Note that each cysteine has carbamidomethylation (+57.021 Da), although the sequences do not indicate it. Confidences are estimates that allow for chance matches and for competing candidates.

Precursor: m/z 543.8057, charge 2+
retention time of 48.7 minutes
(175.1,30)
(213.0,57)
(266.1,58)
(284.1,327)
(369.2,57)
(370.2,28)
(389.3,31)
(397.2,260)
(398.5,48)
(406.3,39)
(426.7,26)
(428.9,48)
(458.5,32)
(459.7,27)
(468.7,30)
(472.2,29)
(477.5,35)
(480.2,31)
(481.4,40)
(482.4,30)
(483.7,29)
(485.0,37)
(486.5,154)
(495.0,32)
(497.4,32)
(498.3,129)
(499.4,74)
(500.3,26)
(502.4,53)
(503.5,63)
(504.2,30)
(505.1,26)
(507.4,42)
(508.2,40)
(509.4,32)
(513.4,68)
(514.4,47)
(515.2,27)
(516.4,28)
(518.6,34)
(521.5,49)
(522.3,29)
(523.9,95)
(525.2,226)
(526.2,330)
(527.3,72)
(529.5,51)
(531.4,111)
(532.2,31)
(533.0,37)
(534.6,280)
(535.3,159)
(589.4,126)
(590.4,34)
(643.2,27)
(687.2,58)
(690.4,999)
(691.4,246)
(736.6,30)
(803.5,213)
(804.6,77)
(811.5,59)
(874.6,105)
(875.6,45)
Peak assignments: 389.3 [y(3) +LEK], 502.4 [y(4) +I], 589.4 [y(5) +S], 690.4 [y(6) +T], 803.5 [y(7) +I], 874.6 [y(8) +A], 486.5 [y(9)^2 +P], 213.0 [b(2) +DP], 284.1 [b(3) +A], 397.2 [b(4) +I], 498.3 [b(5) +T], 811.5 [b(8) +SIL], 266.1 [b(3)-H2O], 480.2 [b(5)-H2O], 369.2 [a(4)], 534.6 [precursor-H2O^2], 590.4 [y(5) M+1], 691.4 [y(6) M+1], 804.6 [y(7) M+1], 875.6 [y(8) M+1]
Proposed peptides:
1. DPAITSILEK, 95%
Elemental formula: C48H83N11O17
Calculated mass: 1085.5968 Da
Mass error: +0.0 ppm
Intensity explained: 58%
Cleavages seen: 8 of 9
Precursor neutral mass: 1085.597 Da
Order not shown by the fragments: E9-K10

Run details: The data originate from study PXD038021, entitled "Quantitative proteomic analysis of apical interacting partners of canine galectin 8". Derived from Canis lupus familiaris. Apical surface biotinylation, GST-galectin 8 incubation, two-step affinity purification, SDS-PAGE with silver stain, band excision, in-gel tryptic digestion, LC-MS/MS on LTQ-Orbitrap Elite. Recorded for this sample: treatment: GST-galectin 8 pull-down; extract: apical biotinylation and two-step affinity purification. Digest: trypsin. Fragmentation was carried out by CID, with LTQ Orbitrap Elite as the instrument. Fragments were measured at unit resolution, so match them within 0.5 m/z.